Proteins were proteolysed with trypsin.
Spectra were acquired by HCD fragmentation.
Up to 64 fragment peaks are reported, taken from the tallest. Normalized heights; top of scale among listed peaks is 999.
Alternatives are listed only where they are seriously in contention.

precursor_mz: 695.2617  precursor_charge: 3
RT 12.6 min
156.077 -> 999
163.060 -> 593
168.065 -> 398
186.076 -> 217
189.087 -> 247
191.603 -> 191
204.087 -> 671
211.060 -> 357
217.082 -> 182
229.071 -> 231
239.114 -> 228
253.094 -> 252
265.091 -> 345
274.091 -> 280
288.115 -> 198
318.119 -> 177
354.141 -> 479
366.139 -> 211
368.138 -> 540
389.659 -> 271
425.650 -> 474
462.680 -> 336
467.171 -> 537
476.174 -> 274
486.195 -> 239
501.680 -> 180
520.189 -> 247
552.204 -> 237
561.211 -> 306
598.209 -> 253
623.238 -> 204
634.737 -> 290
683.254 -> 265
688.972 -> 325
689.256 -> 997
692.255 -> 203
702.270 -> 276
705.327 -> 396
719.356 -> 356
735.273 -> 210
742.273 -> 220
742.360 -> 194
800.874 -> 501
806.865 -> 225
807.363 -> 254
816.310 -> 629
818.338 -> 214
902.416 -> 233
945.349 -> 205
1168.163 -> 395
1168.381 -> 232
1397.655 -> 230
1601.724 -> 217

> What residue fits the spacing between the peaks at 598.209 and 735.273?
That is a gap of 137.064, so it matches histidine (H) (residue mass 137.059).

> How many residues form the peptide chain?
18 residues.

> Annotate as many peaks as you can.
156.077 y1 +H, 486.195 y4 +ESN, 702.270 y6 +TD, 816.310 y7 +N, 945.349 y8 +E, 623.238 y16^3+, 217.082 b2 +DT, 354.141 b3 +H, 598.209 b5 +ED, 735.273 b6 +H, 368.138 b6^2+, 425.650 b7^2+ +D, 476.174 b8^2+ +T, 634.737 b11^2+ +STE, 742.273 b13^2+ +NT, 253.094 y2-NH3, 467.171 b8-H2O^2+, 561.211 b10-H2O^2+, 189.087 a2, 689.256 parent-H2O^3+, 239.114 int. TH

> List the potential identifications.
1. DTHEDHDTSTENTDESNH: 99%